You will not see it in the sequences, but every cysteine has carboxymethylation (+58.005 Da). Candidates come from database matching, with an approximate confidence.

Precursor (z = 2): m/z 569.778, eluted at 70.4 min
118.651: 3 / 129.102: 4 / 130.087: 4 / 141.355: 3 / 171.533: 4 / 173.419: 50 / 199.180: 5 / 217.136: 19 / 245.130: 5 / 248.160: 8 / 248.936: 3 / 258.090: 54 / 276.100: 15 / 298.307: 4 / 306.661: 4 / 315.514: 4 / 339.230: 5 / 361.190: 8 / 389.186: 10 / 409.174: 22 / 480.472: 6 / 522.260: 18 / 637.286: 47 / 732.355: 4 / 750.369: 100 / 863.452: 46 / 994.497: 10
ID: GSMILDICTK (prob. 99%)
Modified residues: only the fixed ones
Formula: C47H83N11O17S2
From protein: Complement C3 (C3, Q2UVX4)
Position in protein: 1381-1390
Species: Bos taurus
Stretches of unproven order: G1-S2, T9-K10
Matched peaks: {"y6": 750.369, "b3-H2O": 258.090, "y5": 637.286, "y7": 863.452, "y3": 409.174, "MI-CO internal": 217.136, "y4": 522.260, "b3": 276.100, "b4": 389.186, "y8": 994.497, "a4": 361.190, "y2": 248.160, "MI internal": 245.130, "y1-H2O": 129.102, "y6-H2O": 732.355, "y1-NH3": 130.087}

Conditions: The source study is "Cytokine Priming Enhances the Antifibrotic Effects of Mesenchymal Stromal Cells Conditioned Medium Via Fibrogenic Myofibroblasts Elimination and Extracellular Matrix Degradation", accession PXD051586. Taxon: Homo sapiens. The sample: strain: adipose-derived mesenchymal stromal cells; material: conditioned medium; treatment: none (resting); extract: proteins retained on 3 kDa filter. enzyme=trypsin. MS instrument: Orbitrap Fusion.